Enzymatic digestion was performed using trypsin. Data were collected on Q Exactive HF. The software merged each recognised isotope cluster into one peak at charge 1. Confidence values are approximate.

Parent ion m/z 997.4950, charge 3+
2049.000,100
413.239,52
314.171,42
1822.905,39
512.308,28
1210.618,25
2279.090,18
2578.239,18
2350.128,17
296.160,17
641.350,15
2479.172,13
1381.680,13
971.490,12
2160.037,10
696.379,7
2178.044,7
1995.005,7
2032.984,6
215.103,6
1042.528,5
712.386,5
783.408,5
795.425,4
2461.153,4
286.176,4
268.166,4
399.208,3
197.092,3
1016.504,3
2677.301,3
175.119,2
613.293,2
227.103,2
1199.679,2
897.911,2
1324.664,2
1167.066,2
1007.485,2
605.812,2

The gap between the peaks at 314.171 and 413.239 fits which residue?
Peak-to-peak difference 99.068; matches valine (V), residue mass 99.068.

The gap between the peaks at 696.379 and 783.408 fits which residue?
That is a gap of 87.029, so it matches serine (S) (residue mass 87.032).

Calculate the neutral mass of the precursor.
2989.463 Da, found by subtracting 1.00728 from the m/z and multiplying the difference by 3.

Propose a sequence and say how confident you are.
[Acetyl]-ATVVVEATEPEPSGSIGNPAASTSPSLSHR (99%)

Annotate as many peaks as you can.
175.119 = y1 +R, 399.208 = y3 +SH, 696.379 = y6 +PSL, 783.408 = y7 +S, 971.490 = y9 +ST, 1042.528 = y10 +A, 1210.618 = y12 +PA, 605.812 = y12 2+, 1324.664 = y13 +N, 1381.680 = y14 +G, 1822.905 = y19, 2049.000 = y21 +PE, 2178.044 = y22 +E, 2279.090 = y23 +T, 2350.128 = y24 +A, 2578.239 = y26 +VE, 2677.301 = y27 +V, 215.103 = b2 +[Acetyl]-AT, 314.171 = b3 +V, 413.239 = b4 +V, 512.308 = b5 +V, 641.350 = b6 +E, 712.386 = b7 +A, 2479.172 = b26, 2160.037 = y22-H2O, 197.092 = b2-H2O, 296.160 = b3-H2O, 795.425 = b8-H2O, 2461.153 = b26-H2O, 286.176 = a3, 227.103 = EP internal

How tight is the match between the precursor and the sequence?
Taking 997.4949 as the calculated m/z, the error equals +0.1 ppm.